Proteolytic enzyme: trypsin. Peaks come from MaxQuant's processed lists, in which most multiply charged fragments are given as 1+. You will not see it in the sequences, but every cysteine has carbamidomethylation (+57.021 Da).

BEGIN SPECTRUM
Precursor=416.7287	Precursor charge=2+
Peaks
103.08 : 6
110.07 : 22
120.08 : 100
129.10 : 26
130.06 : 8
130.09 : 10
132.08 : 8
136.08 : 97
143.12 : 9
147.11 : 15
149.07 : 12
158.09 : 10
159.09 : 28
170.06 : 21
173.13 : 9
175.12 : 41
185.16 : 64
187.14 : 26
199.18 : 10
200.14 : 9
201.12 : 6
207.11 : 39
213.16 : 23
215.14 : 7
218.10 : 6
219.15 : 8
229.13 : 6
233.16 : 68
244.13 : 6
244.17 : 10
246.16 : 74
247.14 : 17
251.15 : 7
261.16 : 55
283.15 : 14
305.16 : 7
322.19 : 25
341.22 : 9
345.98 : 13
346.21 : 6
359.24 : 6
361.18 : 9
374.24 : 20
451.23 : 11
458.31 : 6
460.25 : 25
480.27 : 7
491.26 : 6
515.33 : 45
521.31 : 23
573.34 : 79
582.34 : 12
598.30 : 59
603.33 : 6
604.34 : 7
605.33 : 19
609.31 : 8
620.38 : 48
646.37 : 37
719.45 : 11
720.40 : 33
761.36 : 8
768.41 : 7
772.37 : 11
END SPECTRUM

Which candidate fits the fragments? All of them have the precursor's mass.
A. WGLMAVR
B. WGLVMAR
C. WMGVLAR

(C)
The counts of b and y ions that match are 2 for A, 3 for B and 6 for C.

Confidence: 99%
Fragment ions:
| m/z | ion |
|---|---|
| 246.16 | y2 |
| 515.33 | y5 |
| 175.12 | y1 |
| 646.37 | y6 |
| 159.09 | imm W |
| 158.09 | y1-NH3 |
| 229.13 | y2-NH3 |
| 359.24 | y3 |
| 458.31 | y4 |